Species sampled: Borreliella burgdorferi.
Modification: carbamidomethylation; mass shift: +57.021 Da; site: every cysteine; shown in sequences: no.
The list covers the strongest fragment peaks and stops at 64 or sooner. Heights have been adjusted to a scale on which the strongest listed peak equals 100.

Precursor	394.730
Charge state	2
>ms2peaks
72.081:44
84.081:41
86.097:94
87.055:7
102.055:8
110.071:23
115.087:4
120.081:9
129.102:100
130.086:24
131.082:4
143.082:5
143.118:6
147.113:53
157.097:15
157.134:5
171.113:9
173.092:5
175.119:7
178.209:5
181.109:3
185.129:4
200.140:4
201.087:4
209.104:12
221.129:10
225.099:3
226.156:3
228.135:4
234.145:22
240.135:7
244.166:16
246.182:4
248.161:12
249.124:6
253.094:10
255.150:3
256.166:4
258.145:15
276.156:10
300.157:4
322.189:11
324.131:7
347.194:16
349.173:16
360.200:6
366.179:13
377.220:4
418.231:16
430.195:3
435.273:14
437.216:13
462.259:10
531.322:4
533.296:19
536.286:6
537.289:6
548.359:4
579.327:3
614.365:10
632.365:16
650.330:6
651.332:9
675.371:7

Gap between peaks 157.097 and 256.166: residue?
Measured gap 99.069 versus residue mass 99.068: a match to valine (V).

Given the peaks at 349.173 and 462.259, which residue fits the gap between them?
Subtraction gives 113.086, which matches the residue mass of leucine or isoleucine (L/I) (113.084).

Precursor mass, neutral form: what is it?
787.445 Da. Working: subtract the proton mass 1.00728 from the m/z, then multiply by 2.

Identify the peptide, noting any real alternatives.
GVVAIN[Deamidated]SK, 99%

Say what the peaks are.
129.102 a2, 86.097 immonium L/I, 147.113 y1, 72.081 immonium V, 84.081 immonium K-NH3, 130.086 y1-NH3, 234.145 y2, 533.296 y5, 349.173 y3, 632.365 y6, 157.097 b2, 258.145 y5-H2O²⁺, 462.259 y4, 171.113 int VA, 143.118 int VA-CO, 157.134 int AI-CO, 185.129 int AI, 256.166 b3, 300.157 int AIN[Deamidated]

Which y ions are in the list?
y1, y2, y3, y4, y5 and y6.

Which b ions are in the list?
b2 and b3.

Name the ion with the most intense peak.
Assignment for m/z 129.102: a2, i.e. the first 2 residues (GV), charge 1+, minus CO.